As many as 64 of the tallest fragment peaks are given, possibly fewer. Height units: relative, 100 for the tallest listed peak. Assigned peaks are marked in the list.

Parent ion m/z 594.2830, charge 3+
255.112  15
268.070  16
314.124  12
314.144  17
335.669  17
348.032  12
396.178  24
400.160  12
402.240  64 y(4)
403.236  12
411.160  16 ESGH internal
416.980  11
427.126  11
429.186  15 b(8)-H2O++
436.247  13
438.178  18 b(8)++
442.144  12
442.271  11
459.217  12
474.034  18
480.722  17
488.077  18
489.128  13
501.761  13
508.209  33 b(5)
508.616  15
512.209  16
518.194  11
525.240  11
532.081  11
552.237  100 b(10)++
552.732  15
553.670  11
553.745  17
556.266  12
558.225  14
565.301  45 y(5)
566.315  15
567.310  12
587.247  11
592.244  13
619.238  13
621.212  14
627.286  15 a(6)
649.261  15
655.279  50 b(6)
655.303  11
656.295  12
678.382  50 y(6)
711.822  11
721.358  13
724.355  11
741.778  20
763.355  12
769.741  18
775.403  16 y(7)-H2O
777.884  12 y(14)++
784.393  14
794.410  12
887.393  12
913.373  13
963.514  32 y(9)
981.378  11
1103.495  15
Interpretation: PESGHFYGLDLYGGLR [0.90]
Modified residues: none; Chemical formula: C82H117N21O24; Monoisotopic mass: 1779.8580 Da; Explained intensity: 40%; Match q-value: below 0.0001; Precursor neutral mass: 1779.827 Da; Specificity: one end was not made by the enzyme; Stretches of unproven order: P1-E2, S3-H5, L9-D10, G13-R16

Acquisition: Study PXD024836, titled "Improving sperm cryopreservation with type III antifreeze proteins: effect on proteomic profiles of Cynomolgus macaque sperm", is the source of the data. Protein cleavage by trypsin. The experiment used timsTOF Pro as its mass spectrometer.